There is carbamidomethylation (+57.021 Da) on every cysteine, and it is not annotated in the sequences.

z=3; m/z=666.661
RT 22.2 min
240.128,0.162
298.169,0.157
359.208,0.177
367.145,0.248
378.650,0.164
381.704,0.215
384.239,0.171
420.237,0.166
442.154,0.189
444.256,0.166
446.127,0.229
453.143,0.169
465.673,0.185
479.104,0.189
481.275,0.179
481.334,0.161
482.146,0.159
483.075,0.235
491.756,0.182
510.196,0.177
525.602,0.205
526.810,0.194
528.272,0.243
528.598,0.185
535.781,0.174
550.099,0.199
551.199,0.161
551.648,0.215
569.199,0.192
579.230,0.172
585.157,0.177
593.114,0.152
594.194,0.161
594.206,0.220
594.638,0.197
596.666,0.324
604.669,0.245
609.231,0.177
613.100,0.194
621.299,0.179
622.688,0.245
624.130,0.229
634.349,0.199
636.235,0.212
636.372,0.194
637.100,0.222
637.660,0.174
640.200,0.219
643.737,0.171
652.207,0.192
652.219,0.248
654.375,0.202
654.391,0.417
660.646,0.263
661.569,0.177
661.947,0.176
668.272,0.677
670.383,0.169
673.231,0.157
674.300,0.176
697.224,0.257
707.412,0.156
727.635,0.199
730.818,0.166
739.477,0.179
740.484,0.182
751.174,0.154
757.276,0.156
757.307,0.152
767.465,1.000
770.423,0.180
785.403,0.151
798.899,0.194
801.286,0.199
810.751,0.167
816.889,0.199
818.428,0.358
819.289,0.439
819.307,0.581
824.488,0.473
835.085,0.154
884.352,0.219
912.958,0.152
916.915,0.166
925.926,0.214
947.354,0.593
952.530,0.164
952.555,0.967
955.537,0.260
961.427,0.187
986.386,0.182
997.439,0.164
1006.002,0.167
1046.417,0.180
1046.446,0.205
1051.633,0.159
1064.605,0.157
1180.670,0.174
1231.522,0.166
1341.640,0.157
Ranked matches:
- IRPISSIGQVQSYM[Oxidation]EHH (medium)
Ion assignments:
819.31,y6
947.35,y7
1046.45,y8
1231.52,y10
654.39,b6
767.47,b7
384.24,b7 2+
824.49,b8
952.56,b9
1051.63,b10
551.20,y4-H2O
668.27,y5-CH4SO
801.29,y6-H2O
465.67,y7-NH3 2+
579.23,y9-NH3 2+
636.37,b6-H2O
912.96,b16-H2O 2+
739.48,a7

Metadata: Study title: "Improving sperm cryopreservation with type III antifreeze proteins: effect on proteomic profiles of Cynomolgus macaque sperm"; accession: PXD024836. The peptides result from digestion with trypsin. The experiment used timsTOF Pro as its mass spectrometer.